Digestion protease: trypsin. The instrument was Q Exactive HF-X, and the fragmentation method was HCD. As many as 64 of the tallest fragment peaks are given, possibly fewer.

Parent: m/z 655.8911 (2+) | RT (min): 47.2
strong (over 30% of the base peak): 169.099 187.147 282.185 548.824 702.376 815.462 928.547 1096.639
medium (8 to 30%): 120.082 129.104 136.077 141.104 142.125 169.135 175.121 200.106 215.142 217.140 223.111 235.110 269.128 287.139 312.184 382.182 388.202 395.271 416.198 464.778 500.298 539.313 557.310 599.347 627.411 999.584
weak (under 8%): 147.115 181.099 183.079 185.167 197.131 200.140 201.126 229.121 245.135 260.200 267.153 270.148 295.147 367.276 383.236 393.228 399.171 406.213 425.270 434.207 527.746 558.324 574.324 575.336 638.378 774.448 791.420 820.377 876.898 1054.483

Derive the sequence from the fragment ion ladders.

Precursor record: m/z 655.8911 | charge 2+ | neutral mass 1309.768 Da.

y series, read from the C-terminus, starting from water plus a proton (19.018):
y1 175.121: +156.103 = R
y2 312.184: +137.063 = H
y3 425.270: +113.086 = L/I
y4 539.313: +114.043 = N
y5 702.376: +163.063 = Y
y6 815.462: +113.086 = L/I
y7 928.547: +113.085 = L/I
y9 1096.639: +168.092 = possibly A + P
Mass difference, last y ion to MH+: 214.14 = possibly L/I + T

In the b series, reading runs from the N-terminus and begins at a proton (1.007):
b2 215.142: +214.135 = possibly L/I + T
b4 383.236: +168.094 = possibly A + P

Sequence with mass gaps: [gap 214.135][gap 168.094]LLYNLHR. Each L may be isoleucine.

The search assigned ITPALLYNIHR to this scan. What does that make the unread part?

214.135 Da is IT, whose residues add up to 214.132.
168.094 Da is PA, whose residues add up to 168.090.
Peptide mass: 1309.751 Da (calculated).

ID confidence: confident
Interpreted peaks: 175.121 (y1+ +R); 312.184 (y2+ +H); 425.270 (y3+ +I); 539.313 (y4+ +N); 702.376 (y5+ +Y); 815.462 (y6+ +L); 928.547 (y7+ +L); 464.778 (y7++); 500.298 (y8++ +A); 1096.639 (y9+ +P); 548.824 (y9++); 599.347 (y10++ +T); 215.142 (b2+ +IT); 383.236 (b4+ +PA); 197.131 (b2-H2O+); 187.147 (a2+); 141.104 (internal PA-CO); 169.099 (internal PA); 270.148 (internal TPA); 282.185 (internal PAL); 395.271 (internal PALL); 136.077 (imm(Y))